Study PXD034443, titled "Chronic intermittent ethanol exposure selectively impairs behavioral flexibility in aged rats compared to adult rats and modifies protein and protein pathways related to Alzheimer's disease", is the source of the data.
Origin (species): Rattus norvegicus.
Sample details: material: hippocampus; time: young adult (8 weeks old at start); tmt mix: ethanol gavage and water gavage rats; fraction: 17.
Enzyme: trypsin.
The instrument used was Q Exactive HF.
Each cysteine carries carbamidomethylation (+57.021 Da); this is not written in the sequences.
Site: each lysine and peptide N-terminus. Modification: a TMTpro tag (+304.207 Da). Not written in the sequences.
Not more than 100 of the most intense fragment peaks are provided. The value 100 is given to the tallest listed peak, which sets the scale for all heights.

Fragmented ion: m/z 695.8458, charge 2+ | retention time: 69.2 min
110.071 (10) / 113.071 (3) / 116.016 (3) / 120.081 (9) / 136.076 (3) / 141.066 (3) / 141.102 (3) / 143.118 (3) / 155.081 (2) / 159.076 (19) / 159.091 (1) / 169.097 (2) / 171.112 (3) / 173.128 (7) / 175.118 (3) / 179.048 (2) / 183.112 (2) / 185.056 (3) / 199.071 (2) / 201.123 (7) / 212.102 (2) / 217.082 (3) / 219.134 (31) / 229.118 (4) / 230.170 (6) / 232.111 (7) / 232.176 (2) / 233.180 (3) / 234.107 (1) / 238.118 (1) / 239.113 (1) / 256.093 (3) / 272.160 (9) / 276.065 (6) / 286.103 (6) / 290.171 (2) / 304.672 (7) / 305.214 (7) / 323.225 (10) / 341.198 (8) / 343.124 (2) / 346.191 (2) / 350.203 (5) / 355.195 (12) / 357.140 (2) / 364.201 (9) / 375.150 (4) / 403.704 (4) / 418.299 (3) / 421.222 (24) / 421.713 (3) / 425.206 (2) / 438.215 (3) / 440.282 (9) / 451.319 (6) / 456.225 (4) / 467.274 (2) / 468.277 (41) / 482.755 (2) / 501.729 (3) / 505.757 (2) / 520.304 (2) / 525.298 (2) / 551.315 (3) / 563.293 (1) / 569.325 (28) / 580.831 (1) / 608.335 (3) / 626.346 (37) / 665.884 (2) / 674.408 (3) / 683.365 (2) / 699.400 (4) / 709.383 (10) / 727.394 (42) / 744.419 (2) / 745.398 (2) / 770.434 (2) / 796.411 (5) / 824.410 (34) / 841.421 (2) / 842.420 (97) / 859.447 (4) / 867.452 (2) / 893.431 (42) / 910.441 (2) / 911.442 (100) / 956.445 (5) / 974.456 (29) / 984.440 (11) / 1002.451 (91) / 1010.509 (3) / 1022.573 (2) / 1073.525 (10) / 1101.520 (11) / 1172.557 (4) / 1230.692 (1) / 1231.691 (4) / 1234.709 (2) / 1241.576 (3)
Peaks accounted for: 842.420 [b(5)], 1002.451 [b(6)], 727.394 [b(4)], 468.277 [b(1)], 626.346 [b(3)], 824.410 [b(5)-H2O], 219.134 [y(2)], 974.456 [a(6)], 569.325 [b(2)], 159.076 [internal TG], 984.440 [b(6)-H2O], 1101.520 [b(7)], 1073.525 [a(7)], 709.383 [b(4)-H2O], 272.160 [y(3)-H2O], 440.282 [a(1)], 305.214 [tag ion], 201.123 [y(2)-H2O], 276.065 [internal DC], 699.400 [a(4)], 1172.557 [b(8)], 375.150 [internal TGTD], 136.076 [Y immonium], 141.066 [internal TG-H2O], 171.112 [internal VA], 608.335 [b(3)-H2O], 143.118 [internal VA-CO], 551.315 [b(2)-H2O], 217.082 [internal TD], 1241.576 [b(9)-H2O], 290.171 [y(3)], 199.071 [internal TD-H2O]
Candidates:
#1 YTGTDCVASL, probability 0.99
Monoisotopic mass: 1389.6771 Da | Explained intensity: 59% | Bond coverage: 8 of 9 | Precursor neutral mass: 1389.677 Da